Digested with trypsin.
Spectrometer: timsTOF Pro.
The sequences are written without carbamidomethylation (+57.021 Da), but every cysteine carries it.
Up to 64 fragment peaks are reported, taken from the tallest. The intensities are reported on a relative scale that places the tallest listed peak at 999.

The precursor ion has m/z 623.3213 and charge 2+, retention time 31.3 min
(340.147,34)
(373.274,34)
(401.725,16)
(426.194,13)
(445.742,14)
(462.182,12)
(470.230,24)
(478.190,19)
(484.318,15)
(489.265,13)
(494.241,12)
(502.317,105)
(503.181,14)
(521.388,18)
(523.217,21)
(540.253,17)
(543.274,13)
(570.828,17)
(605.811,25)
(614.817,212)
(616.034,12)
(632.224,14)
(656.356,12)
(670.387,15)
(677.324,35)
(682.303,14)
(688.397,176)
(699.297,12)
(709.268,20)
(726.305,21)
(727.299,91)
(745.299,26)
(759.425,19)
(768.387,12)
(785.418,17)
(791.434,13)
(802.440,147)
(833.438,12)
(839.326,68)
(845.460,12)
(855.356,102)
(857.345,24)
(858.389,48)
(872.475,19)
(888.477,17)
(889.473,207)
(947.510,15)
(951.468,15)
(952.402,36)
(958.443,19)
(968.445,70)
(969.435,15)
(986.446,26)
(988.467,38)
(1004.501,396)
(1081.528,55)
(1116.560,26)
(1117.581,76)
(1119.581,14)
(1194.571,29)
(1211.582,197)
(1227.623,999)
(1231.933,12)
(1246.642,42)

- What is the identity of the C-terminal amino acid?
  Residue: lysine (K).

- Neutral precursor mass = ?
  It is 1244.628 Da, since (m/z − 1.00728) × 2 gives that value.

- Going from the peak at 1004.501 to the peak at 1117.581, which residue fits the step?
  The gap is 113.080, which matches leucine or isoleucine (L/I), residue mass 113.084.

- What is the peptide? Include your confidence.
  QLDSNWELLK (99%)

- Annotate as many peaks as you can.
  y3 (373.27) | y4 (502.32) | y5 (688.40) | y6 (802.44) | y6 2+ (401.73) | y7 (889.47) | y8 (1004.50) | y9 (1117.58) | b8 (986.45) | y4-H2O (484.32) | y5-H2O (670.39) | y6-NH3 (785.42) | y8-NH3 2+ (494.24) | b3-NH3 (340.15) | b4-H2O (426.19) | b6-H2O (726.31) | b6-NH3 (727.30) | b7-H2O (855.36) | b8-H2O (968.45) | b8-NH3 (969.44) | b9-H2O (1081.53) | precursor-NH3 2+ (614.82) | int DSNW (503.18)

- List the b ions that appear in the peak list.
  b8.

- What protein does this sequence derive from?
  Probable Xaa-Pro aminopeptidase P (PDIGIT_LOCUS6331, A0A9W4UBJ9), residues 118 to 127.